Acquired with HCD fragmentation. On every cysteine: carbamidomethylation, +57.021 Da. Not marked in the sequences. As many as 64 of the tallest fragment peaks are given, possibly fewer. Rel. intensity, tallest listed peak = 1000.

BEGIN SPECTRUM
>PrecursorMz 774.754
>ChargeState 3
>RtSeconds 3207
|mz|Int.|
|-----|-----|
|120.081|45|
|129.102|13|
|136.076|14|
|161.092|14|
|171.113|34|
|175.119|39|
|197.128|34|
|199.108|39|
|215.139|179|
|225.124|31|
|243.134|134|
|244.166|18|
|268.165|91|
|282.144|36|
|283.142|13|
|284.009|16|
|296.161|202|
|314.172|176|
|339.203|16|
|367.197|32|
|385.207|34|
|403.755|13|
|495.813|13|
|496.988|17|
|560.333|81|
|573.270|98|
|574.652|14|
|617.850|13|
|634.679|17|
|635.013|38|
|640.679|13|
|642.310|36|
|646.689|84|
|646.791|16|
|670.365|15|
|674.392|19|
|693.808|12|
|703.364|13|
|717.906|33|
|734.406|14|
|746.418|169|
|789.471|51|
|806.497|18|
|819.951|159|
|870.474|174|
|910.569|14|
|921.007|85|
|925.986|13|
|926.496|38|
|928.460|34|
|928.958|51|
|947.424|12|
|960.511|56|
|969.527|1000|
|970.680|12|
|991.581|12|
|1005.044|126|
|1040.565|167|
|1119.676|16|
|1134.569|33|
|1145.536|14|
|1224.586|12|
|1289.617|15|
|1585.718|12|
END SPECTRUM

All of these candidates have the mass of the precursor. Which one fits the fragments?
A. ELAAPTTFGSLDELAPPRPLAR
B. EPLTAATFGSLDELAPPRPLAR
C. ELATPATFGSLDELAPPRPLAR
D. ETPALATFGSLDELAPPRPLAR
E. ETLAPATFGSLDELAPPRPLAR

ELAAPTTFGSLDELAPPRPLAR, candidate A. Matched b and y ions per candidate: 19 for A, 12 for B, 16 for C, 12 for D and 12 for E.

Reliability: 0.99
Marked peaks: 120.08 is imm(F), 171.11 is internal-PT-CO, 175.12 is y1, 199.11 is internal-PT, 215.14 is a2, 225.12 is b2-H2O, 243.13 is b2, 296.16 is b3-H2O, 314.17 is b3, 367.20 is b4-H2O, 385.21 is b4, 403.76 is y7++, 495.81 is y9++, 560.33 is y10++, 617.85 is y11++, 670.37 is y19+++, 674.39 is y12++, 717.91 is y13++, 746.42 is y14++, 789.47 is y7-NH3, 806.50 is y7, 819.95 is y15++, 870.47 is y16++, 921.01 is y17++, 960.51 is y18-H2O++, 969.53 is y18++, 1005.04 is y19++, 1040.57 is y20++, 1119.68 is y10